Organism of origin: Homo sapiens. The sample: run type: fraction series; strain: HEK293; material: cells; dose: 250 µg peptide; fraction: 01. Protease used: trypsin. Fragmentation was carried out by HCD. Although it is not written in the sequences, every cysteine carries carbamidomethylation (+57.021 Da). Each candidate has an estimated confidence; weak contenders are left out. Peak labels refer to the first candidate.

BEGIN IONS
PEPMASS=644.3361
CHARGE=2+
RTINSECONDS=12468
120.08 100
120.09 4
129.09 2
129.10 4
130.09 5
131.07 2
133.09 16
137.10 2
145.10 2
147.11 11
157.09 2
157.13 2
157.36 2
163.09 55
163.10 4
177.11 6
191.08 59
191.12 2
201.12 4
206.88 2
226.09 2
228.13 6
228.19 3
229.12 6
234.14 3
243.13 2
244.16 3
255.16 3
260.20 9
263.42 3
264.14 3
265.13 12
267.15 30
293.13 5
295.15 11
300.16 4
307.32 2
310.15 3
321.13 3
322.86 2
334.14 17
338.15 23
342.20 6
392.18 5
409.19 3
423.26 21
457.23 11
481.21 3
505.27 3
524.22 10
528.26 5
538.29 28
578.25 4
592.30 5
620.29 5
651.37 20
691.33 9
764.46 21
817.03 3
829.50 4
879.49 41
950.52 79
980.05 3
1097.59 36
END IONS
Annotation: 147.11 y1 +K | 260.20 y2 +I | 423.26 y3 +Y | 538.29 y4 +D | 651.37 y5 +L | 764.46 y6 +L | 879.49 y7 +D | 950.52 y8 +A | 1097.59 y9 +F | 191.08 b1 +[+43.0058]-F | 338.15 b2 +F | 409.19 b3 +A | 524.22 b4 +D | 129.10 y1-H2O | 130.09 y1-NH3 | 163.09 a1 | 310.15 a2 | 201.12 internal-DL-CO | 229.12 internal-DL | 300.16 internal-ADL | 334.14 internal-FAD | 342.20 internal-DLL | 392.18 internal-LDY | 457.23 internal-DLLD | 505.27 internal-LLDY | 120.08 F immonium
Call: [+43.0058]-FFADLLDYIK [0.99]
PTMs: carbamylation on the N-terminus
Share of listed intensity explained: 76%
Protein's organism: Homo sapiens
Observed mass: 1286.658 Da